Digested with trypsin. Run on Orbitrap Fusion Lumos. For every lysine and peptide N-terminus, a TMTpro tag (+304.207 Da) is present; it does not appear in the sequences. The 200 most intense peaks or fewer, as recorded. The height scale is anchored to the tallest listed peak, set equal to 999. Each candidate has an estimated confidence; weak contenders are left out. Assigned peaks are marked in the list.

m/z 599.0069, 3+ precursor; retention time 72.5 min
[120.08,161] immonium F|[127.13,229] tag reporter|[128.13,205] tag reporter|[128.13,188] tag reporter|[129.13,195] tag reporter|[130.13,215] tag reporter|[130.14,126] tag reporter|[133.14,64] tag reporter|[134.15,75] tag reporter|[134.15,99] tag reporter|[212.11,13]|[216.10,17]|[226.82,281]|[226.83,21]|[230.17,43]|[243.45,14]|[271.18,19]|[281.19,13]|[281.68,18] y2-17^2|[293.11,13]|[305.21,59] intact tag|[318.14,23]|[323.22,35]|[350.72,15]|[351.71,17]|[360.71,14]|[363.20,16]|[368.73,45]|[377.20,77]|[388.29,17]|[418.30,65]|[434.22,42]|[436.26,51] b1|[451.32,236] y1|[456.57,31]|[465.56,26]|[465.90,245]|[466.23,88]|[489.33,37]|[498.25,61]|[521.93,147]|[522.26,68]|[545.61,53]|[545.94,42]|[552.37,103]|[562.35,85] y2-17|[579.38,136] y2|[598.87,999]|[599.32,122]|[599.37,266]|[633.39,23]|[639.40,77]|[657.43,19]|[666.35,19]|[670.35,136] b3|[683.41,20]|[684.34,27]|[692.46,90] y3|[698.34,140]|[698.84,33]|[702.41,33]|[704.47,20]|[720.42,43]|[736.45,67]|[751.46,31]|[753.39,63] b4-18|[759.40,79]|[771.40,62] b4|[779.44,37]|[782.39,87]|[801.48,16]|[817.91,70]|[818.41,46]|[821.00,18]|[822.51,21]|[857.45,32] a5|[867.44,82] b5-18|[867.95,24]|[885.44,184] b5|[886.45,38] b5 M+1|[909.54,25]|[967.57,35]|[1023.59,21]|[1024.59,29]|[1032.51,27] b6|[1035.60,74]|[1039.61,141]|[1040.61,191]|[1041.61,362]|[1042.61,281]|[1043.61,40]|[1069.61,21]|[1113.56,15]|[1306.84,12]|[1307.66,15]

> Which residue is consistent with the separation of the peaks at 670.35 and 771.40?
Peak-to-peak difference 101.05; matches threonine (T), residue mass 101.05.

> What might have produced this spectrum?
1. MYATNFALQK, 99%

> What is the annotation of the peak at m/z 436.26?
The peak at m/z 436.26 comes from b1, that is, the first residue (M), charge 1+.

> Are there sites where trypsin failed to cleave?
It has none.

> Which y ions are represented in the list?
y1, y2 and y3.